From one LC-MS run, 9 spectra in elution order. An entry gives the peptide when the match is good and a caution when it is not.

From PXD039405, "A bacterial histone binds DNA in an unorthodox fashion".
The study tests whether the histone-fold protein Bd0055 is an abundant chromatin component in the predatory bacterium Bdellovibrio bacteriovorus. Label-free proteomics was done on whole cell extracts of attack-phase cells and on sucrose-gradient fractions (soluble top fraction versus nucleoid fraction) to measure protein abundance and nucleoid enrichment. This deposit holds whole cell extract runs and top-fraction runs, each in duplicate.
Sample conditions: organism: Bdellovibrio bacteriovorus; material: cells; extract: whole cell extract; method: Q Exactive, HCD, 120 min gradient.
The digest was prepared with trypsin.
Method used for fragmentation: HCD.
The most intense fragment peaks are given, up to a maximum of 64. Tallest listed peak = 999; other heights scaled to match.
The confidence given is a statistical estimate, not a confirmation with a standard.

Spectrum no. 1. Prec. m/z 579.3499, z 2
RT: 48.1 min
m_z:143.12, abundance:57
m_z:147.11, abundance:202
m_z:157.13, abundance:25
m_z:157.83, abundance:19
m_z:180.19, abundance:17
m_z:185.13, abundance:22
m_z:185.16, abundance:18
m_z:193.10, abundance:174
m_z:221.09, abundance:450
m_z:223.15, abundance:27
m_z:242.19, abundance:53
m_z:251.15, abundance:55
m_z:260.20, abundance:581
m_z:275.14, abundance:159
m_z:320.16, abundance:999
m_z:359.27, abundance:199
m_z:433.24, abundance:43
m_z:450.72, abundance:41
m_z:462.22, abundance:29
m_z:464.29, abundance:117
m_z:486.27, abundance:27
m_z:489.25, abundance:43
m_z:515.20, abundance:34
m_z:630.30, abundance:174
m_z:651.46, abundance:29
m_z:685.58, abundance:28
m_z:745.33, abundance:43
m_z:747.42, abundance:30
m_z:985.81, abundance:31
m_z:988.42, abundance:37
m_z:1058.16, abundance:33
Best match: unknown

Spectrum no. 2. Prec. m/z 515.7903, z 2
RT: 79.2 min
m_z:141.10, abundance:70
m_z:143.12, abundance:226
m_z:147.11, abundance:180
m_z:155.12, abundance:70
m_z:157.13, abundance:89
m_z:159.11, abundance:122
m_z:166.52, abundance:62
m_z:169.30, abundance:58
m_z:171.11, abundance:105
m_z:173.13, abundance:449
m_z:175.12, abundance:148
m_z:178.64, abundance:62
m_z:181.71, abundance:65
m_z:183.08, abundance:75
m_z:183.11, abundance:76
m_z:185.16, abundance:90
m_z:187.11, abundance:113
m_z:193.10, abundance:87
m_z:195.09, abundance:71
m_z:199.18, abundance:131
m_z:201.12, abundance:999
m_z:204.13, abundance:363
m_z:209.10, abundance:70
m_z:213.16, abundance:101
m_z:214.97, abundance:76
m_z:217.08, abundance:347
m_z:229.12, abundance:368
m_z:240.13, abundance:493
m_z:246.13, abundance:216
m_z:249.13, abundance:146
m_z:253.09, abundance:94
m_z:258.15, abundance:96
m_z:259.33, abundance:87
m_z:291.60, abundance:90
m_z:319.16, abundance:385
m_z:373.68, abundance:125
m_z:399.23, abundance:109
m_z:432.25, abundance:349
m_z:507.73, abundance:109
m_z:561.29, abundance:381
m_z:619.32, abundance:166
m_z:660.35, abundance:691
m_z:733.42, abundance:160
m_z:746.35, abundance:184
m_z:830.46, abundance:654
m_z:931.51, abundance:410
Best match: unassigned

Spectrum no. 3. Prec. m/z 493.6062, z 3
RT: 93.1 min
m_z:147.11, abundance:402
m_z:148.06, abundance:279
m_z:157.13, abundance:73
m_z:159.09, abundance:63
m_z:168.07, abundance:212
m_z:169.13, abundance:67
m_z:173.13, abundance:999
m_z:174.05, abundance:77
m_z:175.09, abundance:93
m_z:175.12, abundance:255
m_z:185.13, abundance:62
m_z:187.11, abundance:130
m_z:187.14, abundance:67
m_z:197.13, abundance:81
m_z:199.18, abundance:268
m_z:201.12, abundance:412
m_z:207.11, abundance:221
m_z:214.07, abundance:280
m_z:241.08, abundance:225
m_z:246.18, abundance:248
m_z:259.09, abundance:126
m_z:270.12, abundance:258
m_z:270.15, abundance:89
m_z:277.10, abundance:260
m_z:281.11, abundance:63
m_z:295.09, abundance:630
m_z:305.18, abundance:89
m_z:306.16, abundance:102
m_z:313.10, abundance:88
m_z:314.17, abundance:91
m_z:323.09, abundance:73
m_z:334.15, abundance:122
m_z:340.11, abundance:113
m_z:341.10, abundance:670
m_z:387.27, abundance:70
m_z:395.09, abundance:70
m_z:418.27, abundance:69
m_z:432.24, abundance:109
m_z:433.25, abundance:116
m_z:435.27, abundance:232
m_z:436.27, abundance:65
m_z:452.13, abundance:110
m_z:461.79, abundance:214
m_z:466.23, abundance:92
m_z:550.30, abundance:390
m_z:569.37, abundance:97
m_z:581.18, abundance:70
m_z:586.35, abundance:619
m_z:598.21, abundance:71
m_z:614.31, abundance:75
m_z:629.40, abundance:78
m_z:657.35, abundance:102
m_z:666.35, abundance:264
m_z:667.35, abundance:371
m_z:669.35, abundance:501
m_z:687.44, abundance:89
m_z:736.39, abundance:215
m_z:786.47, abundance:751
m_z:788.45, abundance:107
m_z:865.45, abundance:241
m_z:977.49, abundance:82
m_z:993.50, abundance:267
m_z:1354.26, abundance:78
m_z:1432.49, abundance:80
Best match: LLMKQESVDFLR
Est. probability: 90%
Fragment matches: 550.30: y4, 199.18: a2, 993.50: y8, 175.12: y1, 865.45: y7, 435.27: y3, 736.39: y6
Probably mixed in: SLSLPAIGTK (2+, m/z 493.80): 147.11: y1, 201.12: b2, 305.18: y3, 418.27: y4, 586.35: y6, 786.47: y8

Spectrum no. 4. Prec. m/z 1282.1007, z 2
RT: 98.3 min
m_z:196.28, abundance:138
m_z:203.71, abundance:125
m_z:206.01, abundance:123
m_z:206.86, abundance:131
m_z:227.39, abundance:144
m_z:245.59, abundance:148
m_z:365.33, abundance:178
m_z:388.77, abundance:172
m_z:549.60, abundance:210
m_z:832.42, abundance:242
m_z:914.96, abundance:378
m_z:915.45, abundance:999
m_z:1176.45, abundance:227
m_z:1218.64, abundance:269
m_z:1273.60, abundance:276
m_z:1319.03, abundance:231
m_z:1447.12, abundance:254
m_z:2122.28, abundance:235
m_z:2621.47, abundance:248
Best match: no reliable match

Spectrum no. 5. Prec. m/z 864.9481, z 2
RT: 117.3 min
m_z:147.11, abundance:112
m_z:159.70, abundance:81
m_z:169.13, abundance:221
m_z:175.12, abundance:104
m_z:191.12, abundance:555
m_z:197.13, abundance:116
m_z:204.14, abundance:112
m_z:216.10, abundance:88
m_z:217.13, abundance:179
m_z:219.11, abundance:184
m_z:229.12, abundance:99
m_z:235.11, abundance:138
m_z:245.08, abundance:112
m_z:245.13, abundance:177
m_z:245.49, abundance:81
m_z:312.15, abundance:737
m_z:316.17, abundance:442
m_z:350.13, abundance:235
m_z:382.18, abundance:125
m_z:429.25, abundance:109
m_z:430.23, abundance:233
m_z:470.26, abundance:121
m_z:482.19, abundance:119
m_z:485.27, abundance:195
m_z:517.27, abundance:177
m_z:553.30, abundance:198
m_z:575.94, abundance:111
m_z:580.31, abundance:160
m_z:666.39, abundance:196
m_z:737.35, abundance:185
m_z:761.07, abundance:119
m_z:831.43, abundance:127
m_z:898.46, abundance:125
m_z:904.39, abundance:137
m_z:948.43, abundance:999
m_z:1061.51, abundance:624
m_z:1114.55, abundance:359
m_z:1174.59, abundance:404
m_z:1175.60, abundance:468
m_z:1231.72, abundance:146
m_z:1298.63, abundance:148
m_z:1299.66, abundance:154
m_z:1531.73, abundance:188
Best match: not identified

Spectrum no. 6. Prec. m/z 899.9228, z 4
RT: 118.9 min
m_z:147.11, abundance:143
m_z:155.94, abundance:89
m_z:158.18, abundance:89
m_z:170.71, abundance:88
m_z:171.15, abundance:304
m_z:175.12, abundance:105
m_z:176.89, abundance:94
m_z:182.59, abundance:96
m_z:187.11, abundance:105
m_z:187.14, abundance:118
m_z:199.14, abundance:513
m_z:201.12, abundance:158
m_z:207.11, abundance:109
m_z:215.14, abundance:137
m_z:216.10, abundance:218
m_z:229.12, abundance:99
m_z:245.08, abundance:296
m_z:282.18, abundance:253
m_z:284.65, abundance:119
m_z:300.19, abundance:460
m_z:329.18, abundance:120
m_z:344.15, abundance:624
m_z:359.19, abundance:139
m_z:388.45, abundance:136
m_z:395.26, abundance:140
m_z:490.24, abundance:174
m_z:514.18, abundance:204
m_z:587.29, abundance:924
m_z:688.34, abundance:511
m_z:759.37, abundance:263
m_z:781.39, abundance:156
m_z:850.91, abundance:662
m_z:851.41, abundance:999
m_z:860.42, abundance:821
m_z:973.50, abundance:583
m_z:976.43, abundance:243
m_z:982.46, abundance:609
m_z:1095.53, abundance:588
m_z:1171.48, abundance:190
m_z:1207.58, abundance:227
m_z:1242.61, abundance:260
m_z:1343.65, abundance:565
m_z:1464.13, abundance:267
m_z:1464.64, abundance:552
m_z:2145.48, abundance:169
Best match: no reliable match

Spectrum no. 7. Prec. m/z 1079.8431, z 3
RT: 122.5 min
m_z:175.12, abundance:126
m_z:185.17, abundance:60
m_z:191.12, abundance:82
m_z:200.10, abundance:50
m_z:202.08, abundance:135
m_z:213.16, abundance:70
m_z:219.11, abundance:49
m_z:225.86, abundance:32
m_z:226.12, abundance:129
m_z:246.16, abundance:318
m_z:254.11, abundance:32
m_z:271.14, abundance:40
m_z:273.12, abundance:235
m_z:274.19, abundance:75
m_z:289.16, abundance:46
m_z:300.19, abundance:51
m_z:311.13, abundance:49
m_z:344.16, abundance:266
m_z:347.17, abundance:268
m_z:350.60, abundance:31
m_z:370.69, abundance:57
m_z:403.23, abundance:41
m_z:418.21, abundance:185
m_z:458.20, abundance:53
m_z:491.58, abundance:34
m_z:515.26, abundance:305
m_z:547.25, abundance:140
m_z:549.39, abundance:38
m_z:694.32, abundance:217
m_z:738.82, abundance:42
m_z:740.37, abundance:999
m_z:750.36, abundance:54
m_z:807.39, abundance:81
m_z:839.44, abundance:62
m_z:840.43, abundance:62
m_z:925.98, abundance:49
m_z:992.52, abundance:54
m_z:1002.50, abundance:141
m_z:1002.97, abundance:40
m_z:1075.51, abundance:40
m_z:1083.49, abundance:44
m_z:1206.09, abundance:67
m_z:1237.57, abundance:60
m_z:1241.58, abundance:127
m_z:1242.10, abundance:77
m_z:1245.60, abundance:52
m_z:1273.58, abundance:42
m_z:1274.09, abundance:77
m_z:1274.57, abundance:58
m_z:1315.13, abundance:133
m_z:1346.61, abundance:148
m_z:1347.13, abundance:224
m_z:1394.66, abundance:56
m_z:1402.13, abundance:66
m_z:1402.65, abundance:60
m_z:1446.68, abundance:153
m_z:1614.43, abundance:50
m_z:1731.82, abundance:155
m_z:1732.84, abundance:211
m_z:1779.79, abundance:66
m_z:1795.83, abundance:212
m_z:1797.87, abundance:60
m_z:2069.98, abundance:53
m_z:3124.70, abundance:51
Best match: FAQAQFANQVEAHPIEFSDDSM(ox)ELIEVR
Est. probability: 90%
Fragment matches: 347.17: b3, 1795.83: y15, 418.21: b4, 1346.61: y23++, 175.12: y1, 191.12: a2, 274.19: y2, 1402.13: y24-NH3++, 1237.57: y21++, 992.52: y8, 1245.60: y11-CH4SO, 219.11: b2, 403.23: y3

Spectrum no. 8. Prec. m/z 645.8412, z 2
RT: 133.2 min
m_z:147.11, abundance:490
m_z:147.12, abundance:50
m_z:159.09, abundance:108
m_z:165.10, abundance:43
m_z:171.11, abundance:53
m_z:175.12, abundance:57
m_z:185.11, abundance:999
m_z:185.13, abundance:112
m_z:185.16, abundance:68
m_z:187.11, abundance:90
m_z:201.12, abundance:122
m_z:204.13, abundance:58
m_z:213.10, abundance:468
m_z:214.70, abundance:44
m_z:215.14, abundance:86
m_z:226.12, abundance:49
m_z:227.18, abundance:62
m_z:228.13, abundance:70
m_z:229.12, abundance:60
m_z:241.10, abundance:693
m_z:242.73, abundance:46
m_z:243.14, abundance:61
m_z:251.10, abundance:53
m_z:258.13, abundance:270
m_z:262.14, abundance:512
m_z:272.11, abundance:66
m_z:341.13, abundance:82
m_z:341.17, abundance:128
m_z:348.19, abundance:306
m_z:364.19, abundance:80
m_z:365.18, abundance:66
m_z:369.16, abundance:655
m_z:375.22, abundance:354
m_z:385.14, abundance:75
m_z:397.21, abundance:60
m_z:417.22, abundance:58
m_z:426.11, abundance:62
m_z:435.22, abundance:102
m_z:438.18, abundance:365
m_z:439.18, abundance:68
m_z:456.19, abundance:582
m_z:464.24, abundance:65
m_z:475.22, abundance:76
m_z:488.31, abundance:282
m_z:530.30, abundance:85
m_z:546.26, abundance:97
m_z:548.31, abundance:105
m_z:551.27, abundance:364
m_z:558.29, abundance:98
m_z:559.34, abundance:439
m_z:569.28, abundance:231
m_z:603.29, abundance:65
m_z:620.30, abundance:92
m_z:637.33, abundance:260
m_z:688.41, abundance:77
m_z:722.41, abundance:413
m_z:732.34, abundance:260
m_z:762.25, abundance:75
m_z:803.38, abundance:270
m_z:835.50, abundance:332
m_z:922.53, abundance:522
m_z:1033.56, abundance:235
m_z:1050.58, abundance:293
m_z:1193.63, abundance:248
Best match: no reliable match

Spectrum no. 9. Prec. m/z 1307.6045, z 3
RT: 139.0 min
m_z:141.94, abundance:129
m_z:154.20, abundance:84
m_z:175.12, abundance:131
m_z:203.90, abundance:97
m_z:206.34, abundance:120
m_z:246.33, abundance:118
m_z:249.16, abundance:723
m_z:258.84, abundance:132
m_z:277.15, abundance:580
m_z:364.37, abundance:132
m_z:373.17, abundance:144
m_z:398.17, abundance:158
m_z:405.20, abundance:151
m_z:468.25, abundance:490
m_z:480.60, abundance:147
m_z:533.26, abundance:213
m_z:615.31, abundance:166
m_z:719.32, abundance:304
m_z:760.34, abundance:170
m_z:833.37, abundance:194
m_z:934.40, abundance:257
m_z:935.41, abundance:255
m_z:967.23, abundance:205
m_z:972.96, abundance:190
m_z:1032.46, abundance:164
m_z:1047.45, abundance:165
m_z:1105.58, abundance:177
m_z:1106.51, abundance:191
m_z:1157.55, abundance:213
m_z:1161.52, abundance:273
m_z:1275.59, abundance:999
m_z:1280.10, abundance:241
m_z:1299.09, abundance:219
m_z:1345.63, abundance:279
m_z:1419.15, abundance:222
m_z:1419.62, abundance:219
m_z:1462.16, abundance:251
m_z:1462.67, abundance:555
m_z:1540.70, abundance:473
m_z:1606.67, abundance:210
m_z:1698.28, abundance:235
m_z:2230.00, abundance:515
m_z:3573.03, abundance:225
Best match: YLSYSDLGVSFMSQLPHDYGEWALNLTNGEGAEEK
Est. probability: 90%
Fragment matches: 249.16: a2, 277.15: b2, 1462.67: y26++ iso1, 2230.00: y20, 719.32: y7, 1161.52: y11, 934.40: y9, 1462.16: y26++, 533.26: y5, 833.37: y8, 1106.51: y20-H2O++, 405.20: y3, 373.17: int. SDLG